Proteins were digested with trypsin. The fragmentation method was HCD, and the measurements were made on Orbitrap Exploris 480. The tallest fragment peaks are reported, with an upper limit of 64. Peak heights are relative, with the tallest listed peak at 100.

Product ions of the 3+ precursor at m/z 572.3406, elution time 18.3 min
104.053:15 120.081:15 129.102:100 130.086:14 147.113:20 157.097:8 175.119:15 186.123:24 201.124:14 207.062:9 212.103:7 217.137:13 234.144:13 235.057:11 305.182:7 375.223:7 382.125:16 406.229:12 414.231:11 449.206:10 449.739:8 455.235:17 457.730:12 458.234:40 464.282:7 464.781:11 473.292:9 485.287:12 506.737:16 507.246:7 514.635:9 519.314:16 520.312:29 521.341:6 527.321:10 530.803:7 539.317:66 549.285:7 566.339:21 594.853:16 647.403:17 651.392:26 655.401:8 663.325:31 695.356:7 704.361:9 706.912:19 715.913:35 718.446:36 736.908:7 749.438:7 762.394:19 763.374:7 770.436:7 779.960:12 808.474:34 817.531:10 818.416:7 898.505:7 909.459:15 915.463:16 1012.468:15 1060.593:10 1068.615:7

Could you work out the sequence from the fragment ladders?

The neutral mass is 1714.000 Da for the 3+ precursor at m/z 572.3406.

We read the y series from the C-terminus, starting from water plus a proton (19.018):
y1 147.113: +128.095 = K
y2 234.144: +87.031 = S
y3 305.182: +71.038 = A
y4 406.229: +101.047 = T
y5 519.314: +113.085 = L/I
y6 647.403: +128.089 = K
y7 718.446: +71.043 = A
y 1060.593: +342.147 = unidentified residues
Gap between the last y ion and the whole peptide (MH+): 654.41 = unidentified residues

b series, N-terminal residue first, counted from a proton (1.007):
b 157.097: +156.090 = a gap that may be R, or G + V (this step gives no order)
b 414.231: +257.134 = a gap that may be A + W, or E + K, or R + T (this step gives no order)
b 527.321: +113.090 = L/I
b 770.436: +243.115 = a gap that may be D + K, or G + W, or R + S (this step gives no order)
b 898.505: +128.069 = Q
b 1068.615: +170.110 = a gap that may be A + V, or G + L/I (this step gives no order)

From b 527.321, y 1060.593 and the neutral mass: 128.10 = K
From b 770.436, y 1060.593 and the neutral mass: 115.01 = D
From b 898.505, y 718.446 and the neutral mass: 99.06 = V

The steps fix <gap 156.090><gap 257.134>LKDQVAKLTASK, where a mass stands for residues that they leave open. L is written for L/I.

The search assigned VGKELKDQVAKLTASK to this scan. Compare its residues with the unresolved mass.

VG accounts for the 156.090 gap (calc. 156.090).
KE accounts for the 257.134 gap (calc. 257.138).
The peptide's calculated mass is 1713.999 Da.

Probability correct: 99%
Fragment ions: 129.10 a2+, 130.09 y1-NH3+, 147.11 y1+, 157.10 b2+, 186.12 internal GK, 234.14 y2+, 305.18 y3+, 406.23 y4+, 414.23 b4+, 464.28 y9-H2O++, 464.78 y9-NH3++, 473.29 y9++, 519.31 y5+, 520.31 y14+++, 527.32 b5+, 530.80 y10++, 539.32 y15+++, 566.34 parent-H2O+++, 594.85 y11++, 647.40 y6+, 651.39 y12++, 706.91 y13-H2O++, 715.91 y13++, 718.45 y7+, 770.44 b7+, 779.96 y14++, 808.47 y15++, 898.51 b8+, 1060.59 y10+, 1068.62 b10+
Probable co-eluting peptide: MCFVNKMDR (2+), giving 175.12 y1+, 235.06 b2+, 382.13 b3+, 549.29 y4+, 663.33 y5+, 762.39 y6+, 909.46 y7+, 1012.47 y8+